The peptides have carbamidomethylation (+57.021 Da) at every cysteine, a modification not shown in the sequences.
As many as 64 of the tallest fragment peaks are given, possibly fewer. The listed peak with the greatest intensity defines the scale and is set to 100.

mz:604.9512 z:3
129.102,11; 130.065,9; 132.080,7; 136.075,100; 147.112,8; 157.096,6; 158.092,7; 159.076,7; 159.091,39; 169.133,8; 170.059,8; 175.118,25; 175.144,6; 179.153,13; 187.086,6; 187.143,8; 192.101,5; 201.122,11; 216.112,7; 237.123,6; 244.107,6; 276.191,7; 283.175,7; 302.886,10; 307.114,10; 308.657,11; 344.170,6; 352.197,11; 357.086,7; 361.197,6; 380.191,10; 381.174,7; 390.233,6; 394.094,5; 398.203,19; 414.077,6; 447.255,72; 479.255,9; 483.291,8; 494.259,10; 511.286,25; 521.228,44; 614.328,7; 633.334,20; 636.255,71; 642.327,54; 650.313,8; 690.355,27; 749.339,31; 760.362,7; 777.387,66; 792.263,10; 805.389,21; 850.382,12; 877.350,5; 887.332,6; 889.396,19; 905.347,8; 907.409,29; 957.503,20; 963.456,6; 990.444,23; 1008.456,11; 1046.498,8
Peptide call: (+26)-KGADIMYTGTLDCWR (prob. 0.75)
Measured neutral mass: 1811.832 Da
Peak identities: 136.075: Y immonium, 158.092: y1-NH3, 159.076: int TG, 159.091: W immonium, 175.118: y1, 283.175: b3, 344.170: y2-NH3, 361.197: y2, 380.191: b4-H2O, 381.174: b4-NH3, 398.203: b4, 483.291: a5, 494.259: b5-NH3, 511.286: b5, 521.228: y3, 614.328: a6, 636.255: y4, 642.327: b6, 749.339: y5, 805.389: b7, 850.382: y6, 907.409: y7, 963.456: b9, 990.444: y8-H2O, 1008.456: y8, 1046.498: b10-H2O

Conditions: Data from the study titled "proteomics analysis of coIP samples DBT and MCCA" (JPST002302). Sampled organism(s): Mus musculus. The sample: genotype: wild type; treatment: anti-MCCA antibody pull-down. Digestion of the proteins employed trypsin. Mass spectrometer Q Exactive, fragmentation HCD.